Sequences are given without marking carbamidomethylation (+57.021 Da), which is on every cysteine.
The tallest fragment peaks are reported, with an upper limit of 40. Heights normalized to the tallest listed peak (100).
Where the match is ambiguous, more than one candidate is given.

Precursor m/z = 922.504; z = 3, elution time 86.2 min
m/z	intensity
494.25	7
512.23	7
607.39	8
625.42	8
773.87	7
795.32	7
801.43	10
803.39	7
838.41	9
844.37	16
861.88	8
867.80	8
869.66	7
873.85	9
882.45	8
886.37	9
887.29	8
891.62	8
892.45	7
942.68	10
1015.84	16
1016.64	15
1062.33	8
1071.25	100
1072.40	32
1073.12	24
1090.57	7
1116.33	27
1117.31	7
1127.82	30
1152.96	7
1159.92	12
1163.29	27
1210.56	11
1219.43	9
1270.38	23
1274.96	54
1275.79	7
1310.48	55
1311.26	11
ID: LITLAIPVNKPGRFESFFLSSTEAQ - 0.99
PTMs: none | Formula: C128H201N31O37 | Intensity explained: 61% | Bonds covered: 8 of 24 | Peptide ends: one end was not made by the enzyme | Stretches of unproven order: T3-L4, P7-F17, F18-S21, T22-E23
Annotation:
mz,ion
494.25,b5-H2O
512.23,b5
607.39,b6-H2O
625.42,b6
873.85,b24^3
882.45,y8
942.68,b17^2
1071.25,y19^2
1116.33,b20^2 or y10
1127.82,y20^2
1159.92,b21^2
1163.29,y21^2
1210.56,b22^2 or y22-H2O^2
1270.38,y23^2
1274.96,b23^2
1310.48,b24^2

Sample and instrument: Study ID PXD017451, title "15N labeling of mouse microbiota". Recorded for this sample: organism: Mus musculus gut microbiota; material: stool; treatment: 15N-labelled diet; mixture: labelled sample plus unlabelled day 0 reference. Proteins were proteolysed with trypsin. Tandem mass spectra were obtained on LTQ Orbitrap Elite by means of CID fragmentation. Fragment tolerance: 0.5 m/z.